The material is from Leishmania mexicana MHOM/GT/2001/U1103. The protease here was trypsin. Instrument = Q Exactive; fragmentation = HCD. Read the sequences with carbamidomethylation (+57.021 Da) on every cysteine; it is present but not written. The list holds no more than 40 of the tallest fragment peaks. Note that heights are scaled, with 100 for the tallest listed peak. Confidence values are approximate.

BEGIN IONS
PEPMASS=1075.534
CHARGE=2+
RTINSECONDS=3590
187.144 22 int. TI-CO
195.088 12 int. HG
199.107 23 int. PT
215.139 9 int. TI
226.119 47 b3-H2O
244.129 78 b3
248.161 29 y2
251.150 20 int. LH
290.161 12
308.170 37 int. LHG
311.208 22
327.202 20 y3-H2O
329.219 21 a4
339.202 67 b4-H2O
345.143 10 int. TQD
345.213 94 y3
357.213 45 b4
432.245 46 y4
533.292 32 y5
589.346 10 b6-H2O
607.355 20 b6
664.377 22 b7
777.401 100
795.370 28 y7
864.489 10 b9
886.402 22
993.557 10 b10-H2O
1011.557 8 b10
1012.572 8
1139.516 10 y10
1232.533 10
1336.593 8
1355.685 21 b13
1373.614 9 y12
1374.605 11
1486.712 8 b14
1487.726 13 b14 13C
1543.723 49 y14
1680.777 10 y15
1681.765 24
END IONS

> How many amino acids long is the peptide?
20 amino acid residues.

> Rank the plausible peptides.
AATILHGLSFTQDMMTSPTK
Estimated probability: 99%

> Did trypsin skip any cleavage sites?
No missed cleavages.

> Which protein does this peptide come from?
ABC transporter protein (LMXM_03_0160, E9AJQ1), residues 328 to 347.